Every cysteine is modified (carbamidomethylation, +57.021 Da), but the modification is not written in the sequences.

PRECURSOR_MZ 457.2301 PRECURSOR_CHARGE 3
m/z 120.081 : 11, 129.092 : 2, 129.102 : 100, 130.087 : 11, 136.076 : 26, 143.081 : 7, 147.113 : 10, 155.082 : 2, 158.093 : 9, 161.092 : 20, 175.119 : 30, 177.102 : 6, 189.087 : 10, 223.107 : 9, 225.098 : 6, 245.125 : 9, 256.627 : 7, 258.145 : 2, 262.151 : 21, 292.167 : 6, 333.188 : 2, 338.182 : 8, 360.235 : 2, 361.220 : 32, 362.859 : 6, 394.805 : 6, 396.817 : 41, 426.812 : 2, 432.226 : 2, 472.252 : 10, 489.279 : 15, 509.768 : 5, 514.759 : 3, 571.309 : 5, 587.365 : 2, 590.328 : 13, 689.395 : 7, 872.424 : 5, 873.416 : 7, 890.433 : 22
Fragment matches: y1 (175.119), y2 (262.151), y3 (361.220), y4 (489.279), y5 (590.328), y8 (890.433), y9++ (509.768), b2 (189.087), y1-NH3 (158.093), y2-NH3 (245.125), y4-NH3 (472.252), y8-H2O (872.424), a2 (161.092), internal-YK (292.167), immonium Y (136.076)
Rank 1: TSYKGENTQVSR
Estimated confidence: very strong, 99%
Modified residues: none
Elemental formula: C56H92N18O22
Precursor error: +3.7 ppm
Explained intensity: 46%
Backbone bonds with an ion: 8 of 11
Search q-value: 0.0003
Source protein: DUF4097 domain-containing protein (TDE_1859, Q73LK3)
Residues: 62-73
Protein's organism: Treponema denticola
Neutral mass: 1368.668 Da
Order taken from the database: T1-S2, G5-N7

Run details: The biological source of the sample is Treponema denticola ATCC 35405. Sample details: strain: ATCC 35405. Cleaved with trypsin. Instrument = Q Exactive; fragmentation = HCD.